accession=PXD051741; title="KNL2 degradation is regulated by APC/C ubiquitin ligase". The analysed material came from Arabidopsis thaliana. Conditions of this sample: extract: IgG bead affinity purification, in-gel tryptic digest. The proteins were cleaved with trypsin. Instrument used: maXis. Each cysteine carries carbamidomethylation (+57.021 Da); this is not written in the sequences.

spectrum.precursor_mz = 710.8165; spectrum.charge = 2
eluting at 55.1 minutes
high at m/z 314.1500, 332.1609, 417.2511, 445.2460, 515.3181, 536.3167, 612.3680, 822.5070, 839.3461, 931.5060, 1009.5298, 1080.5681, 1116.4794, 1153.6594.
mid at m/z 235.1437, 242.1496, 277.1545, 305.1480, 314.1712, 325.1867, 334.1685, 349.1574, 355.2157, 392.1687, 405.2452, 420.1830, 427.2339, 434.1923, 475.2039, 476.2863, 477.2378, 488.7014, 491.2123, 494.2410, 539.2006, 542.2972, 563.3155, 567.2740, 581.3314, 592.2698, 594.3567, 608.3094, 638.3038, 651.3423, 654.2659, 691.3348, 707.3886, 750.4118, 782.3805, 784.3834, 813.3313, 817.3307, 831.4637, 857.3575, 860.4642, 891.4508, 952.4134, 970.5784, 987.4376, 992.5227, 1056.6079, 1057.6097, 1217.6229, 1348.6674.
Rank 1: [+42.0106]-VYEGLYCMSTR (long shot)
Measured neutral mass: 1419.618 Da
Fragment matches: 1116.4794 y9; 277.1545 a2; 987.4376 y8; 817.3307 y6; 491.2123 b4; 654.2659 y5; 305.1480 b2; 494.2410 y4; 434.1923 b3